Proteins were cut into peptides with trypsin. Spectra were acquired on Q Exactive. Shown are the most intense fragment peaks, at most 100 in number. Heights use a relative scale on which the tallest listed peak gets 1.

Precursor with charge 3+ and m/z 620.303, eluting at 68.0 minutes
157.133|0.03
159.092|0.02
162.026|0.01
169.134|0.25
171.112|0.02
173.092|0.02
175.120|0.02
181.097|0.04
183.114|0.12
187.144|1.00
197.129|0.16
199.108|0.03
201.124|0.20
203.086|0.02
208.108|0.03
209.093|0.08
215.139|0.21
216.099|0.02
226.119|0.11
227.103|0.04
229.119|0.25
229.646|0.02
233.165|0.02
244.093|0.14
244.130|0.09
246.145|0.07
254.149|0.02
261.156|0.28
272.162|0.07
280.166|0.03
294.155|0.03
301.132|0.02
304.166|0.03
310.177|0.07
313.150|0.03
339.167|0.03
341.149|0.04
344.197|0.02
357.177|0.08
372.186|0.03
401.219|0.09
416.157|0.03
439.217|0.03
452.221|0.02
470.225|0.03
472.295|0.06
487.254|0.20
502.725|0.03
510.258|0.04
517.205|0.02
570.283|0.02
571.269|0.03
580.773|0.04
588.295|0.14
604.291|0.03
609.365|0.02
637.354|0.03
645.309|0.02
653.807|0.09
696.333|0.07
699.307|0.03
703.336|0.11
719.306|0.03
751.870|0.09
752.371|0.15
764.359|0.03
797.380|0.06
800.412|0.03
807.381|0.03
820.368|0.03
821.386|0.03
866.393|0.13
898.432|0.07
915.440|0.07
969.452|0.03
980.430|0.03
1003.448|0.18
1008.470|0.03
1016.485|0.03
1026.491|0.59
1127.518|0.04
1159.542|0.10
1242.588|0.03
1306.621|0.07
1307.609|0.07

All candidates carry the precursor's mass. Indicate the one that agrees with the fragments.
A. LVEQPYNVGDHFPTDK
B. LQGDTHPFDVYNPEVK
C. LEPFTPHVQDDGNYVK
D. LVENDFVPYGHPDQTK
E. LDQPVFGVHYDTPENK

E, peptide LDQPVFGVHYDTPENK. Counting the matched b and y ions gives 0 for A, 0 for B, 2 for C, 2 for D and 13 for E.

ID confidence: high, 99%
Peak assignments: 201.12 [a2] | 229.12 [b2] | 244.13 [y4 2+] | 261.16 [y2] | 294.16 [int. GVH] | 304.17 [int. VFG] | 339.17 [b3-H2O] | 341.15 [int. DQP] | 344.20 [int. PVF] | 357.18 [b3] | 372.19 [y3-H2O] | 401.22 [int. PVFG] | 416.16 [int. HYD] | 470.23 [y4-NH3] | 487.25 [y4] | 517.21 [int. HYDT] | 570.28 [y5-H2O] | 571.27 [y5-NH3] | 588.30 [y5] | 653.81 [y11 2+] | 703.34 [y6] | 751.87 [y13 2+] | 752.37 [y13 2+ M+1] | 807.38 [y14-NH3 2+] | 866.39 [y7] | 1003.45 [y8] | 1159.54 [y10] | 1306.62 [y11]